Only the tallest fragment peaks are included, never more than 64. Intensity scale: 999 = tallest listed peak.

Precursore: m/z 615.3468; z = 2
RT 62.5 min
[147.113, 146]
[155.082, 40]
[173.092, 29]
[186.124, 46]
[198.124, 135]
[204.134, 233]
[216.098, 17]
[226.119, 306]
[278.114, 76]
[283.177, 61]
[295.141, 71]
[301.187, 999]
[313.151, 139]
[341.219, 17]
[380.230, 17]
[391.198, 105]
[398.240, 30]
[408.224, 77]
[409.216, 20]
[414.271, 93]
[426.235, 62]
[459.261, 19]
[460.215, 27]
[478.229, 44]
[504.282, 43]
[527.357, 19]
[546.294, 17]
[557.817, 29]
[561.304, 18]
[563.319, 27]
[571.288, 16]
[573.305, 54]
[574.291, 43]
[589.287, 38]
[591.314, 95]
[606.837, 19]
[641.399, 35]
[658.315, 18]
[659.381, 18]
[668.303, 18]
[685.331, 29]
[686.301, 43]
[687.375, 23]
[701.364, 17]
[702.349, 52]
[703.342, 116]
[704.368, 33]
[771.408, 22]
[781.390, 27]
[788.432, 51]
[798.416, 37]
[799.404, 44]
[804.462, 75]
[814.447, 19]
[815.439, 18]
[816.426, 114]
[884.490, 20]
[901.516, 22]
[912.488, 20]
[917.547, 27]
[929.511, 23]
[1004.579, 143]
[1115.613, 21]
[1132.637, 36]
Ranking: {"PQSIYNLLPGK": "99%"}
Formula: C57H92N14O16
Monoisotopic mass: 1228.6816 Da
Precursor mass error: -2.1 ppm
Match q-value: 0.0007
Source protein: Pregnancy zone protein (Pzp, Q61838)
Species: Mus musculus
Measured neutral mass: 1228.679 Da
Termini: one end was not made by the enzyme
Peak identities:
mz,ion
301.19,y3
226.12,b2
204.13,y2
147.11,y1
1004.58,y9
313.15,b3
198.12,a2
703.34,b6
816.43,b7
391.20,internal IYN
414.27,y4
408.22,b4-H2O
278.11,internal YN
804.46,y7
295.14,b3-H2O
426.24,b4
283.18,y3-H2O
788.43,a7
186.12,y2-H2O
799.40,b7-NH3
478.23,internal SIYN
504.28,internal IYNL
155.08,internal PG
798.42,b7-H2O
1132.64,y10
641.40,y6
398.24,a4
557.82,y10-H2O++
685.33,b6-H2O
917.55,y8
929.51,b8
901.52,a8
1115.61,y10-NH3
912.49,b8-NH3
606.84,p-NH3++
527.36,y5
341.22,internal NLL
216.10,internal QS
571.29,b5-H2O

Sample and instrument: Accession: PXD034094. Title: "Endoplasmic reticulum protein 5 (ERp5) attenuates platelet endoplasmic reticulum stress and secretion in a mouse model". The biological source of the sample is Mus musculus. The study asks how loss of the intracellular protein disulphide isomerase ERp5 (Pdia6) affects platelet ER stress and secretion, using mice with a platelet-specific ERp5 knockout (Pf4Cre+/ERp5fl/fl) and wild-type controls. Platelet lysates and thrombin-activated releasates were profiled by label-free proteomics. Sample conditions: genotype: wild type; material: platelet releasate; treatment: thrombin 0.5 U/ml; time: 5 min; sex: male. Proteins were proteolysed with trypsin. Instrument: Q Exactive HF, HCD.